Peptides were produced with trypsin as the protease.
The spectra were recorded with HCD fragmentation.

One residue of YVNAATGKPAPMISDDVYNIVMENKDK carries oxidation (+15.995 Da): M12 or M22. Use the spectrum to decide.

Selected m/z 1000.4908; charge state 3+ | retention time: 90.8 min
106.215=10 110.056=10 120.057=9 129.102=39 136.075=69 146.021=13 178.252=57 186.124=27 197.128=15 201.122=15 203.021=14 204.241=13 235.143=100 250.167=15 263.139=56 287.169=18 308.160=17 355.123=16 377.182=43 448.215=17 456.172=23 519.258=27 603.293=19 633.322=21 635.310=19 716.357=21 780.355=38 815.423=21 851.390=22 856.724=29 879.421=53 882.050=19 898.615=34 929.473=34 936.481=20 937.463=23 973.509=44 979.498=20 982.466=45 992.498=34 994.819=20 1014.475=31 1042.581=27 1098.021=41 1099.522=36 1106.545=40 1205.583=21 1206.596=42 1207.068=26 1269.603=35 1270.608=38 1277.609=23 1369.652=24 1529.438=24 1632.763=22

M22 bears the modification, and the peptide is YVNAATGKPAPMISDDVYNIVM[Oxidation]ENKDK. y6 at 780.355, y7 at 879.421 and y9 at 1106.545 can be matched with the modification on M22, but not with it on M12.

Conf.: 99%
Assigned peaks:
633.322	y5
780.355	y6 +M[Oxidation]
879.421	y7 +V
992.498	y8 +I
1106.545	y9 +N
1269.603	y10 +Y
635.310	y10^2+
1098.021	y19^2+
263.139	b2 +YV
377.182	b3 +N
448.215	b4 +A
519.258	b5 +A
973.509	b10
1369.652	b25^2+
129.102	y1-18
308.160	y5-18^2+
716.357	y6-64
815.423	y7-64
235.143	a2
994.819	prec-17^3+
186.124	internal-GK
201.122	internal-IS
287.169	internal-TGK
136.075	Imm-Y
1270.608	y10 M+1